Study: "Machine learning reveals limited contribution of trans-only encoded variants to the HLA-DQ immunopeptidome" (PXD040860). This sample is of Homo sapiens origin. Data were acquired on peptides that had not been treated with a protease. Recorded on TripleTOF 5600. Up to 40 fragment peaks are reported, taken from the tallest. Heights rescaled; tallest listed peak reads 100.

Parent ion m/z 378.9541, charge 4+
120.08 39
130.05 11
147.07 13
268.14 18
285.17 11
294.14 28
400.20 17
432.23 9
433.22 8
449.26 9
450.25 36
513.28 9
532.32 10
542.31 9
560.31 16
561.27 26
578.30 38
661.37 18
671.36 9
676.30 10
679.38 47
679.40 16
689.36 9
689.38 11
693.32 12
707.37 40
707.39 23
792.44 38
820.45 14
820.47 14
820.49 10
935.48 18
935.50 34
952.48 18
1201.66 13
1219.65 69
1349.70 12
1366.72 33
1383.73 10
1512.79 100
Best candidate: RKTSSFLDQRFQ - 0.99
PTMs: none
Calculated monoisotopic mass: 1511.7845 Da
Explained intensity: 69%
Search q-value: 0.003
Protein's organism: Homo sapiens
Residues whose order the peaks leave open: R1-S5
Marked peaks:
120.08 39 F immonium
130.05 11 y(1)-17
147.07 13 y(1)
268.14 18 none
285.17 11 int. QR
294.14 28 y(2)
400.20 17 none
432.23 9 y(3)-18
433.22 8 y(3)-17
449.26 9 none
450.25 36 y(3)
513.28 9 int. LDQR
532.32 10 a(5)
542.31 9 b(5)-18
560.31 16 b(5)
561.27 26 y(4)-17
578.30 38 y(4)
661.37 18 none
671.36 9 none
676.30 10 y(5)-17
679.38 47 none
679.40 16 none
689.36 9 b(6)-18
689.38 11 none
693.32 12 y(5)
707.37 40 none
707.39 23 b(6)
792.44 38 none
820.45 14 none
820.47 14 b(7)
820.49 10 none
935.48 18 y(7)-18
935.50 34 b(8)
952.48 18 none
1201.66 13 b(10)-18
1219.65 69 b(10)
1349.70 12 b(11)-17
1366.72 33 b(11)
1383.73 10 none
1512.79 100 prec